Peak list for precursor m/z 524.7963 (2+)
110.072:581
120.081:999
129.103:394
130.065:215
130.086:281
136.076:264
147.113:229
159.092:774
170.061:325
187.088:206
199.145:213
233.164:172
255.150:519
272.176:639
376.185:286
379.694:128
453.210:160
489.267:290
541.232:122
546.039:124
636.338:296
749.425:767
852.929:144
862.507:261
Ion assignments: y1 = 147.113, y3 = 376.185, y4 = 489.267, y5 = 636.338, y6 = 749.425, y7 = 862.507, y1-H2O = 129.103, y1-NH3 = 130.086, a2 = 272.176, immonium F = 120.081, immonium W = 159.092
Assignment: WLLFLNDK [0.99]
Modifications: none; Elemental formula: C52H77N11O12; Mass error: +2.6 ppm; Neutral mass: 1047.578 Da; Order taken from the database: N6-D7

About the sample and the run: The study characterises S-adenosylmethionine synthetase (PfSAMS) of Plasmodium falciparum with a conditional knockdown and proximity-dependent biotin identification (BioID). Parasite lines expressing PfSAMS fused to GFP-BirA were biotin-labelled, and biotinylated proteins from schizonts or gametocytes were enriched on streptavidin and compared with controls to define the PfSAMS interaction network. Recorded for this sample: organism: Plasmodium falciparum; strain: NF54; extract: streptavidin pull-down of biotinylated proteins; method: nanoLC-MS/MS Orbitrap Exploris 480 DDA positive mode. The protease used was trypsin. Fragmentation was done with HCD.